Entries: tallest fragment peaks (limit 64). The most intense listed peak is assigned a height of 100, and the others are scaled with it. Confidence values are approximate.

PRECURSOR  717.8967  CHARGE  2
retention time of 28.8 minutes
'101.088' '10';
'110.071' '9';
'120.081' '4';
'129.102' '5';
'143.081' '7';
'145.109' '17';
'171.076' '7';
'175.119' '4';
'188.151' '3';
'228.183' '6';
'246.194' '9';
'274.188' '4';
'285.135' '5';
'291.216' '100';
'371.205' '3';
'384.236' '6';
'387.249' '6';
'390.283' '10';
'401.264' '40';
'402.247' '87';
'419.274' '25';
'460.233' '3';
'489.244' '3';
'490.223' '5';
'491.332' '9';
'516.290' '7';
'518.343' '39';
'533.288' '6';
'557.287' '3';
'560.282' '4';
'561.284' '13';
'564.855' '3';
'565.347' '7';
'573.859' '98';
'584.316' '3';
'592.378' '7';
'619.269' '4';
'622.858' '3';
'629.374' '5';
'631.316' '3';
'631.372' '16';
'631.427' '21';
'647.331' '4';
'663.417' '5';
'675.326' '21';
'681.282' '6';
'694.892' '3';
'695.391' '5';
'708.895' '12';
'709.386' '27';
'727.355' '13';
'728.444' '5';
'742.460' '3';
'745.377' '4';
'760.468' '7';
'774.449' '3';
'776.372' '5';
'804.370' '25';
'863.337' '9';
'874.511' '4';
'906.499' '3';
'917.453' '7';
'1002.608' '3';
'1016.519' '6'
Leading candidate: [Acetyl]-MDK[iTRAQ4plex]NELVQK[iTRAQ4plex] (prob. 99%)
Elemental formula: C56[13C]6H107N15[15N]2O19S
Calculated monoisotopic mass: 1433.7792 Da
Matched intensity: 77%
Cleavages seen: 8 of 8
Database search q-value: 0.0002
Organism: Homo sapiens
Peak labels:
m/z 291.22: y1
m/z 419.27: y2
m/z 518.34: y3
m/z 631.43: y4
m/z 760.47: y5
m/z 874.51: y6
m/z 573.86: y7++
m/z 631.37: y8++
m/z 561.28: b3
m/z 675.33: b4
m/z 804.37: b5
m/z 917.45: b6
m/z 1016.52: b7
m/z 274.19: y1-NH3
m/z 401.26: y2-H2O
m/z 402.25: y2-NH3
m/z 742.46: y5-H2O
m/z 564.86: y7-H2O++
m/z 565.35: y7-NH3++
m/z 622.86: y8-NH3++
m/z 533.29: a3
m/z 647.33: a4
m/z 776.37: a5
m/z 708.90: prec-H2O++
m/z 709.39: prec-NH3++
m/z 387.25: int. K[iTRAQ4plex]N
m/z 516.29: int. K[iTRAQ4plex]NE
m/z 629.37: int. K[iTRAQ4plex]NEL
m/z 631.32: int. DK[iTRAQ4plex]NE
m/z 145.11: tag ion

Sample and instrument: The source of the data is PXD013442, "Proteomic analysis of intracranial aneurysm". In terms of species, the sample is from Homo sapiens. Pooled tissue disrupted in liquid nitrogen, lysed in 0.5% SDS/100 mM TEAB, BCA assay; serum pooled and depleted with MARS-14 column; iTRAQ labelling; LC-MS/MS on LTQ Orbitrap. Experimental condition: material: brain vessel tissue; groups in itraq mix: control and three intracranial aneurysm subgroups (pooled). Protease: trypsin. Note that the data were acquired on LTQ Orbitrap with HCD fragmentation.